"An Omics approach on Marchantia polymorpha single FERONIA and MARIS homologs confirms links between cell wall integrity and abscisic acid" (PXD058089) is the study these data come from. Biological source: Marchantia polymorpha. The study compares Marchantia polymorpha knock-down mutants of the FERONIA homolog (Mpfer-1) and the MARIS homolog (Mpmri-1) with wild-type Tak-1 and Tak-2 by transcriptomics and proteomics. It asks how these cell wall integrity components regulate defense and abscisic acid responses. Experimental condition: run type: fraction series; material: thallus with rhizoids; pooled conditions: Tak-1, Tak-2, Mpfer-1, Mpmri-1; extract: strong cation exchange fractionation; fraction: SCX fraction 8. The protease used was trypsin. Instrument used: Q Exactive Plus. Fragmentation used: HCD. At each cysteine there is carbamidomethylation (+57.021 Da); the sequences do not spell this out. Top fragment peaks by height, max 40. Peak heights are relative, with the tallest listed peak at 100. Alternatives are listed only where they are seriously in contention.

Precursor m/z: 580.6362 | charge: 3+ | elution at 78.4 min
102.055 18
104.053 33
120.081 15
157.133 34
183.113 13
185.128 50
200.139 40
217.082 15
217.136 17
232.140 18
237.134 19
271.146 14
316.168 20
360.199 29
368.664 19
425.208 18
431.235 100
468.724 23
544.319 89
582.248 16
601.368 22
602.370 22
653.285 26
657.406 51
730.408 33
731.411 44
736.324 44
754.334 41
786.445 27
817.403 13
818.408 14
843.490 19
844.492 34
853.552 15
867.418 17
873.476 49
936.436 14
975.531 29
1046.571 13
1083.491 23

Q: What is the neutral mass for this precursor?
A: Subtract 1.00728 from the m/z and multiply the result by 3: 1738.887 Da.

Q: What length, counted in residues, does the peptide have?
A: 16 amino acid residues.

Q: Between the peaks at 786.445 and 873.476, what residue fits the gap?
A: The observed gap, 87.031, agrees with the residue mass of serine (S), 87.032.

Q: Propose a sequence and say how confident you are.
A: HVTDEATLSELLAQGR
Confidence in the match: secure, 99%

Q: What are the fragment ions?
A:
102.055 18 E immonium
104.053 33 none
120.081 15 none
157.133 34 none
183.113 13 none
185.128 50 none
200.139 40 none
217.082 15 internal TD
217.136 17 none
232.140 18 y2
237.134 19 b2
271.146 14 none
316.168 20 none
360.199 29 y3
368.664 19 b7-18^2
425.208 18 b8-18^2
431.235 100 y4
468.724 23 b9-18^2
544.319 89 y5
582.248 16 b5
601.368 22 none
602.370 22 none
653.285 26 b6
657.406 51 y6
730.408 33 none
731.411 44 none
736.324 44 b7-18
754.334 41 b7
786.445 27 y7
817.403 13 none
818.408 14 none
843.490 19 none
844.492 34 none
853.552 15 none
867.418 17 b8
873.476 49 y8
936.436 14 b9-18
975.531 29 none
1046.571 13 none
1083.491 23 b10
Probable co-eluting peptide: LAMLEAALQAK [z=2] - b2 = 185.128, b3 = 316.168, y6 = 601.368, y7 = 730.408, y8 = 843.490